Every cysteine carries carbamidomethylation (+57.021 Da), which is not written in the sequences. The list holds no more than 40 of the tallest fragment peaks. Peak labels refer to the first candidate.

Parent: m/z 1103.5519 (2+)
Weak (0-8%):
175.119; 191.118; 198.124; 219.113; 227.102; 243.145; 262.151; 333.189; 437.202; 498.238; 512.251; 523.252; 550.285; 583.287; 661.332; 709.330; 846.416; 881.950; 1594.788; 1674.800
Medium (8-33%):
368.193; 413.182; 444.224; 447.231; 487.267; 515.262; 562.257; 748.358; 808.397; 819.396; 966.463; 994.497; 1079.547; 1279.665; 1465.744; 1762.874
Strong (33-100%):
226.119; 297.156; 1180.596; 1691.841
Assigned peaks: 175.119 y1, 191.118 a2, 198.124 internal PQ-CO, 219.113 b2, 226.119 internal PQ, 227.102 internal PE, 262.151 y2, 297.156 internal PQA, 333.189 y3, 413.182 internal PEW, 444.224 b4, 447.231 y4, 487.267 a5, 498.238 b5-NH3, 512.251 internal PEWV, 515.262 b5, 523.252 internal PQAPE, 562.257 y5, 661.332 y6, 709.330 internal PQAPEW, 748.358 y7, 819.396 y8, 846.416 y15^2, 881.950 y16^2, 966.463 y9, 994.497 y18^2, 1079.547 y10, 1180.596 y11, 1279.665 y12, 1465.744 y13, 1594.788 y14, 1674.800 y15-NH3, 1691.841 y15, 1762.874 y16
Proposed peptide: AFPQAPEWVTLFASVDNASR, almost certain, 99%
Formula: C101H148N26O30 | Precursor mass error: +1.7 ppm | Share of listed intensity explained: 94% | Cleavages seen: 17 of 19 | Source protein: Semialdehyde dehydrogenase family protein (MXAN_2560, Q1D994) | Residues: 307-326 | Species: Myxococcus xanthus | Measured neutral mass: 2205.089 Da

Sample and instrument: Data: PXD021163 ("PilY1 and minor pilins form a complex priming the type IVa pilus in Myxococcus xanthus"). Species: Myxococcus xanthus DK 1622. The sample: strain: DK1622 derivative. Proteins were subjected to digestion with trypsin. Mass spectrometer: Q Exactive.